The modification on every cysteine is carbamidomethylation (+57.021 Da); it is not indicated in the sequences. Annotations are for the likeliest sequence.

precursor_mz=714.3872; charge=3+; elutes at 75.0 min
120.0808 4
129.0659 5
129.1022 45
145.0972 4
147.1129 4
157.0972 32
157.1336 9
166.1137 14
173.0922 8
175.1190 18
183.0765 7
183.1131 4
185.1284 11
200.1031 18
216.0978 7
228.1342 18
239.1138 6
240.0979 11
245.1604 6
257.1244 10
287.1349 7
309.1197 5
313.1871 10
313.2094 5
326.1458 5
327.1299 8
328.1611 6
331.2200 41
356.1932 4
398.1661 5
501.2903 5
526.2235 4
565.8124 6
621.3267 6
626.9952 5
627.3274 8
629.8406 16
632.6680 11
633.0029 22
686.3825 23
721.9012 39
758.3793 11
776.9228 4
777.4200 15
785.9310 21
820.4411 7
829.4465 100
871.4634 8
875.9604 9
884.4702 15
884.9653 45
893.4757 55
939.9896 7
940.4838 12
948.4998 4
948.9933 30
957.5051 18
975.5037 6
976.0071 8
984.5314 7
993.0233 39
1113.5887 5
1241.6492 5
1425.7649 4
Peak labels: 175.1190 is y1; 331.2200 is y2; 166.1137 is y2++; 501.2903 is y8++; 565.8124 is y9++; 629.8406 is y10++; 686.3825 is y11++; 721.9012 is y12++; 785.9310 is y13++; 829.4465 is y14++; 893.4757 is y15++; 957.5051 is y16++; 993.0233 is y17++; 157.0972 is b1; 228.1342 is b2; 356.1932 is b3; 313.2094 is y2-H2O; 758.3793 is y6-NH3; 871.4634 is y7-NH3; 1113.5887 is y9-NH3; 1241.6492 is y10-NH3; 621.3267 is y10-NH3++; 1425.7649 is y12-NH3; 776.9228 is y13-H2O++; 777.4200 is y13-NH3++; 820.4411 is y14-H2O++; 884.4702 is y15-H2O++; 884.9653 is y15-NH3++; 948.4998 is y16-H2O++; 948.9933 is y16-NH3++; 975.5037 is b17-NH3++; 129.1022 is a1; 157.1336 is AL-CO internal; 185.1284 is AL internal; 200.1031 is AQ internal; 216.0978 is QS internal; 257.1244 is QQ internal; 287.1349 is SQA internal; 313.1871 is QAL internal; 328.1611 is AQQ internal; 976.0071 is b17-NH3++ 13C
Best candidate: (carb)-LAQQSQALQELISELDRR
ID confidence: 0.90
Mods: carbamylation on the N-terminus | Calculated monoisotopic mass: 2140.1236 Da | Precursor mass error: +7.5 ppm | From protein: E3 ubiquitin-protein ligase TRIM21 (TRIM21, P19474) | Position in protein: 218-235 | Protein's organism: Homo sapiens | Residues whose order the peaks leave open: L11-D16

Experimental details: Biological source: Homo sapiens. Proteins were subjected to digestion with trypsin. Dissociation method: HCD.